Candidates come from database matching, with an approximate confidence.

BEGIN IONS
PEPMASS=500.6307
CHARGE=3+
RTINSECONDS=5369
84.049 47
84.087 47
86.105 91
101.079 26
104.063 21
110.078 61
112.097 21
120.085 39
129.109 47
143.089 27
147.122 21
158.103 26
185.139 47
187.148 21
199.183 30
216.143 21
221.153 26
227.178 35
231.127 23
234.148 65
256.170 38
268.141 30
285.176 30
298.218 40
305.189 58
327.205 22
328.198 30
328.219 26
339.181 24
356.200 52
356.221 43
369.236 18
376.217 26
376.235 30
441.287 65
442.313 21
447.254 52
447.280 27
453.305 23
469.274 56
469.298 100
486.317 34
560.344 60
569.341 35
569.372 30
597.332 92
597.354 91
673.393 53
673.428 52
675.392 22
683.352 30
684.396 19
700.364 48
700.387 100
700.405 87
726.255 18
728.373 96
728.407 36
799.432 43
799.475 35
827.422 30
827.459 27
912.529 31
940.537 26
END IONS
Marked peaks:
- 234.15: y2
- 305.19: y3
- 376.22: y4
- 447.25: y5
- 560.34: y6
- 673.43: y7
- 285.18: b2
- 143.09: b2^2
- 356.20: b3
- 469.30: b4
- 597.35: b5
- 728.37: b6
- 827.46: b7
- 940.54: b8
- 216.14: y2-H2O
- 268.14: b2-NH3
- 339.18: b3-NH3
- 129.11: a1
- 328.22: a3
- 700.41: a6
- 799.48: a7
- 256.17: int(LAA)
- 298.22: int(LLA)
- 327.21: int(LAAA)
Proposed peptide: RQAIQMVLLAAASK
Confidence in the match: 99%
Monoisotopic mass: 1498.8654 Da
Mass error: +3.3 ppm
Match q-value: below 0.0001
Protein match: Isoleucine--tRNA ligase (ileS, A0A7K1P1P1)
Residues: 752-765
Taxon: Helicobacter pylori
Precursor neutral mass: 1498.870 Da

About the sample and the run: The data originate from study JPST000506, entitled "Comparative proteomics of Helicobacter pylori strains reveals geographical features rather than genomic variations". The digest was prepared with trypsin.